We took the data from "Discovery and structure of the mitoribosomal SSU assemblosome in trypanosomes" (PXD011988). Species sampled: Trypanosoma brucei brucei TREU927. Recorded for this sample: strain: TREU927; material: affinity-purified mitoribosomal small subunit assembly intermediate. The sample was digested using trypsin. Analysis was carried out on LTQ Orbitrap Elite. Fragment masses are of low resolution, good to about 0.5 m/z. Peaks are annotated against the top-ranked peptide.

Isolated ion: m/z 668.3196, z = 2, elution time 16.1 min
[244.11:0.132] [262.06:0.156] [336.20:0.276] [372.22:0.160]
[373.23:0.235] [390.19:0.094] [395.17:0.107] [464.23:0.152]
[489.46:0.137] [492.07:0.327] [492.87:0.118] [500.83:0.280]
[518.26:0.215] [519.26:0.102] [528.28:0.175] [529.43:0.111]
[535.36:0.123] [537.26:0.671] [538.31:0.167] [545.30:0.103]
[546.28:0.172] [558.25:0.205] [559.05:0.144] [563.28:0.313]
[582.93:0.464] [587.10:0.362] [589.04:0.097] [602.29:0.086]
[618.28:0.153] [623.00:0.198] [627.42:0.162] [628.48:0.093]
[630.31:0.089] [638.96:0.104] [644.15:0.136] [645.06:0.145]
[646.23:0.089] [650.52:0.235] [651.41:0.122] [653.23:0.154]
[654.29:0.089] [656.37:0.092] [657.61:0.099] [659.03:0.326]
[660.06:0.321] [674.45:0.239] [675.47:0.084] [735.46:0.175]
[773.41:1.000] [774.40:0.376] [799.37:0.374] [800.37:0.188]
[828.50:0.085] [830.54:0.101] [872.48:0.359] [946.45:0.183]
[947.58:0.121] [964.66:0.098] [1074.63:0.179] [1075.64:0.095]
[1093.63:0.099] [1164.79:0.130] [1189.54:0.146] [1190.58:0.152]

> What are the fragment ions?
244.11 [y2-H2O+]; 262.06 [y2+]; 336.20 [b3+]; 372.22 [y3-H2O+]; 373.23 [y3-NH3+]; 390.19 [y3+]; 464.23 [b4+]; 500.83 [y8++]; 537.26 [y4+]; 538.31 [y4+ 13C]; 545.30 [b5-H2O+]; 546.28 [b5-NH3+]; 558.25 [y9++]; 563.28 [b5+]; 587.10 [y10++]; 656.37 [y5-H2O+]; 659.03 [prec-H2O++]; 674.45 [y5+]; 675.47 [y5+ 13C]; 773.41 [y6+]; 774.40 [y6+ 13C]; 799.37 [b7+]; 800.37 [b7+ 13C]; 872.48 [y7+]; 946.45 [b8+]; 947.58 [b8+ 13C]; 1074.63 [b9+]; 1075.64 [b9+ 13C]; 1189.54 [b10+]

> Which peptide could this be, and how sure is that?
YGDQVVHFQDK
How sure: 99%

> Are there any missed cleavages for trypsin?
No missed cleavages.

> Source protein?
Uncharacterized protein (Tb11.01.2650, Q383J1), residues 365 to 375.

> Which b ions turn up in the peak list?
b3, b4, b5, b7, b8, b9 and b10.